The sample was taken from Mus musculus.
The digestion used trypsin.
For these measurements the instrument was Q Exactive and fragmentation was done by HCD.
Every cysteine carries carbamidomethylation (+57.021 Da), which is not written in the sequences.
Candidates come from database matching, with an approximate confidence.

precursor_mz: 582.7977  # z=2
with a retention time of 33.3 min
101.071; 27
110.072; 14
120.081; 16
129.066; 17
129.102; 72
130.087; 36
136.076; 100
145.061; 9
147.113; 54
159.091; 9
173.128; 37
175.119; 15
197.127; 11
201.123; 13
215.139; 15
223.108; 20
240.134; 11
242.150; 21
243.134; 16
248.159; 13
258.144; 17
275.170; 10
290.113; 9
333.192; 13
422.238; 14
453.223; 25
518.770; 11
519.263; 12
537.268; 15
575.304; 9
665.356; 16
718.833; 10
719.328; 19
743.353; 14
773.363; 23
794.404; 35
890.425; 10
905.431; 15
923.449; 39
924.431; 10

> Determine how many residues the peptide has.
Peptide length = 10 residues.

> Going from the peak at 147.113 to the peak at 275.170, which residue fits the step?
Delta = 128.057; match: glutamine (Q) (residue mass 128.059).

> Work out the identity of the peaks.
147.113 y1 | 275.170 y2 | 422.238 y3 | 537.268 y4 | 665.356 y5 | 794.404 y6 | 923.449 y7 | 518.770 y8++ | 129.066 b2 | 242.150 b3 | 743.353 b7 | 890.425 b8 | 129.102 y1-H2O | 130.087 y1-NH3 | 258.144 y2-NH3 | 519.263 y4-H2O | 905.431 y7-H2O | 453.223 y7-H2O++ | 101.071 a2 | 215.139 internal-LE-CO | 243.134 internal-LE | 120.081 Imm-F

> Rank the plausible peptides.
GALEEKDFQK [0.99]

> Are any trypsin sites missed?
The number of missed sites is 1: after K6.

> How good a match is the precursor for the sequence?
The m/z should be 582.7984 in theory, so the error is -1.2 ppm.